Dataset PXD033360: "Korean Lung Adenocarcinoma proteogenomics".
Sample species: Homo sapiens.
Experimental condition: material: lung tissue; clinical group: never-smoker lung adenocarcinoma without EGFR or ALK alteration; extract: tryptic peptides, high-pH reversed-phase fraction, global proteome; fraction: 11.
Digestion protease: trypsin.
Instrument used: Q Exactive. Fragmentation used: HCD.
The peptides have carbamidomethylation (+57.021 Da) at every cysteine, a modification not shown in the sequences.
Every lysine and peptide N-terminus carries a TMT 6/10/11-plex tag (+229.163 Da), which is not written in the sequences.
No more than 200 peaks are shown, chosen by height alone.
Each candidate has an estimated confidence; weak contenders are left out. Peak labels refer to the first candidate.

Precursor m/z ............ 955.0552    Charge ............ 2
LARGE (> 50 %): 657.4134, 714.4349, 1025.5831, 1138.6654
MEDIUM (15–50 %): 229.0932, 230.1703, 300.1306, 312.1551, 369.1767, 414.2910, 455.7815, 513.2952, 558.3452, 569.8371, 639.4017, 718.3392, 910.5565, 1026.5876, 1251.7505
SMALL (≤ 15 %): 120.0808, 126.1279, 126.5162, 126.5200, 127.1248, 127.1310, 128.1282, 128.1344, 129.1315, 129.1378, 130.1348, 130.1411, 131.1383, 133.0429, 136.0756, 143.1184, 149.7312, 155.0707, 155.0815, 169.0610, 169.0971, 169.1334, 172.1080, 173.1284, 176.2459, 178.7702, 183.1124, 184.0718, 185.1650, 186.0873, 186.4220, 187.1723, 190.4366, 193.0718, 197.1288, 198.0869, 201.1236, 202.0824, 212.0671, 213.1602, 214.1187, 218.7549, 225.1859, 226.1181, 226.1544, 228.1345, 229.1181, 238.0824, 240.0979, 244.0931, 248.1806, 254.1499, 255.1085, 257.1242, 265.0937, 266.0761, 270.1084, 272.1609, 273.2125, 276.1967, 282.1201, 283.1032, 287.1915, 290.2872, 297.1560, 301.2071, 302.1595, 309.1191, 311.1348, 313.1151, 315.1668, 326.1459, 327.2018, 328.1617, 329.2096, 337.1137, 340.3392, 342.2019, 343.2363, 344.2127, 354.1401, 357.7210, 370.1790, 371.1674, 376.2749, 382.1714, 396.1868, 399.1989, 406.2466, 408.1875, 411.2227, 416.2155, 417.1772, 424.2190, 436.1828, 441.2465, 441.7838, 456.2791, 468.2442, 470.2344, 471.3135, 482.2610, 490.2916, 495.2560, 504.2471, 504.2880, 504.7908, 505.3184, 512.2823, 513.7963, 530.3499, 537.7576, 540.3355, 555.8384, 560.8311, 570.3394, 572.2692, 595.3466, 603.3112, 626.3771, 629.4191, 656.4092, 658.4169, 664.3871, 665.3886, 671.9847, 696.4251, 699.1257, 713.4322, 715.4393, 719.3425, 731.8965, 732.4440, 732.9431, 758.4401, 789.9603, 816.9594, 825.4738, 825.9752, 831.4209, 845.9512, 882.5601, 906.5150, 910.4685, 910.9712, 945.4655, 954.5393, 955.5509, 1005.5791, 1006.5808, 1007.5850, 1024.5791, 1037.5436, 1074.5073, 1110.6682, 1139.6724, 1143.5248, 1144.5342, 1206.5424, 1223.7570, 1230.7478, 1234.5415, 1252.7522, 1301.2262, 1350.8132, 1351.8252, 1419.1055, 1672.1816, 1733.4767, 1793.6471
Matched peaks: b_1 +A (301.2071), b_2 +L (414.2910), b_3 +G (471.3135), b_4 +S (558.3452), b_5 +V (657.4134), b_6 +G (714.4349), b_8 +PV (910.5565), b_9 +D (1025.5831), b_10 +L (1138.6654), b_11 +L (1251.7505), b_12 +V (1350.8132), b_4-H2O (540.3355), b_5-H2O (639.4017), b_6-H2O (696.4251), a_1 (273.2125), a_4 (530.3499), a_5 (629.4191), a_8 (882.5601), a_10 (1110.6682), a_11 (1223.7570), int GP (155.0815), int PV-CO (169.1334), int LV-CO (185.1650), int NA (186.0873), int PV (197.1288), int DL-CO (201.1236), int LV (213.1602), int VN (214.1187), int NN (229.0932), int DL (229.1181), int VGP (254.1499), int NAA (257.1242), int NNA (300.1306), int PVD (312.1551), int LVN (327.2018), int VNN (328.1617), int DLL (342.2019), int GPVD (369.1767), int NNAA (371.1674), int VNNA (399.1989), int LVNN (441.2465), cleaved tag (230.1703), reporter ion (126.1279), reporter ion (127.1248), reporter ion (127.1310), reporter ion (128.1282), reporter ion (128.1344), reporter ion (129.1315), reporter ion (129.1378), reporter ion (130.1348), reporter ion (130.1411), reporter ion (131.1383), int GPVD iso1 (370.1790), b_5 iso1 (658.4169), b_6 iso1 (715.4393), b_9 iso1 (1026.5876), b_10 iso1 (1139.6724), b_11 iso1 (1252.7522), b_12 iso1 (1351.8252)
Assignment: ALGSVGPVDLLVNNAAVA - 0.99
Formula: C82[13C]4H146N21[15N]O26; Calculated mass: 1908.0883 Da; Matched intensity: 63%; Backbone bonds with an ion: 11 of 17; Protein match: L-xylulose reductase (DCXR, Q7Z4W1); Position in protein: 70-87; Taxon: Homo sapiens; Specificity: one end was not made by the enzyme; Residues whose order the peaks leave open: P7-V8, N13-A18